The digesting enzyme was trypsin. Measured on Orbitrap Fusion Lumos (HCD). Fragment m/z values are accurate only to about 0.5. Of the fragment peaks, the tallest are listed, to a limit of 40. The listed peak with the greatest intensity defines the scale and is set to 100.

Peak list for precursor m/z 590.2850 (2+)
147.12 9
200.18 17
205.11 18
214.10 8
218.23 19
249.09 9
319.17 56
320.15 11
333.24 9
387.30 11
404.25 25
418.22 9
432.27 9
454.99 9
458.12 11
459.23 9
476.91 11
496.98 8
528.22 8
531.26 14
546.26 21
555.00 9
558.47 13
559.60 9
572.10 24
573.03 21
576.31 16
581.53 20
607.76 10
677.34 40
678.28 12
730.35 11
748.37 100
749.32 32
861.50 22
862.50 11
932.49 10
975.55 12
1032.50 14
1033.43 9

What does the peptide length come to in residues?
It has 11 residues.

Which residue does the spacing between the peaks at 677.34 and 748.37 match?
The gap amounts to 71.03; the matching residue is alanine (A) at residue mass 71.04.

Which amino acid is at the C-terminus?
K, that is, lysine.

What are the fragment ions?
147.12: y1 +K | 218.23: y2 +A | 333.24: y3 +D | 576.31: y5 +NE | 677.34: y6 +T | 748.37: y7 +A | 861.50: y8 +I | 975.55: y9 +N | 1032.50: y10 +G | 205.11: b2 +FG | 319.17: b3 +N | 432.27: b4 +I | 200.18: y2-H2O | 730.35: y7-H2O | 404.25: a4 | 581.53: parent-H2O^2+ | 678.28: y6 iso1 | 749.32: y7 iso1 | 862.50: y8 iso1

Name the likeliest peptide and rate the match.
FGNIATNEDAK
Match confidence: very strong, 99%
Could also be: none close